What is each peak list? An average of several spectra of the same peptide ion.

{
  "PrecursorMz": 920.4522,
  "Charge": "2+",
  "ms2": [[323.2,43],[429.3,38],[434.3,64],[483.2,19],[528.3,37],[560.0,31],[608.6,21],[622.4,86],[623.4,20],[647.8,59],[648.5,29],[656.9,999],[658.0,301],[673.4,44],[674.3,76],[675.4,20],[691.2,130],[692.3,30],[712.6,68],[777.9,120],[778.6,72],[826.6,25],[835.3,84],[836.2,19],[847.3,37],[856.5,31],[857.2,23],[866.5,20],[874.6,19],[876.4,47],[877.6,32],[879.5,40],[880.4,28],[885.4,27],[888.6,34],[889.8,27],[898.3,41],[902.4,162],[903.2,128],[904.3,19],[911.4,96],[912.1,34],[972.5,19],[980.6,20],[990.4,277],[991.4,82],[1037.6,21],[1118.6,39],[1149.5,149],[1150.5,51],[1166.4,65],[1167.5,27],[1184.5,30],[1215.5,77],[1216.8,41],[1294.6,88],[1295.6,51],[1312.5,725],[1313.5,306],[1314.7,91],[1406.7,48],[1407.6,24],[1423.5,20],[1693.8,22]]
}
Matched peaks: y4 = 434.3 | y6 +QE = 691.2 | y9 +PSD = 990.4 | y10 +K = 1118.6 | y11 +P = 1215.5 | y12 +P = 1312.5 | y12++ = 656.9 | y14++ +LE = 777.9 | y15++ +D = 835.3 | b5 = 528.3 | b11 = 1149.5 | b13 +QE = 1406.7 | b16 +TGE = 1693.8 | b16++ = 847.3 | y6-NH3 = 674.3 | y12-H2O = 1294.6 | y13-H2O = 1423.5 | parent-H2O++ = 911.4 | y6-NH3 isotope = 675.4 | y6 isotope = 692.3 | y9 isotope = 991.4 | b11 isotope = 1150.5 | y12 isotope = 1313.5 | b13 isotope = 1407.6
Proposed sequence: AVDLEPPKPSDQETGEK (confidence 99%)
Explained intensity: 65%
Source protein: Protein Niban 2 (Niban2, B4F7E8)
Protein positions: 707-723
Stretches of unproven order: A1-V2, L4-E5, P9-D11, Q12-E13, T14-E16

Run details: Organism(s): Rattus norvegicus. The fragments were produced by CID. MS2 resolution: low (0.5 m/z tolerance).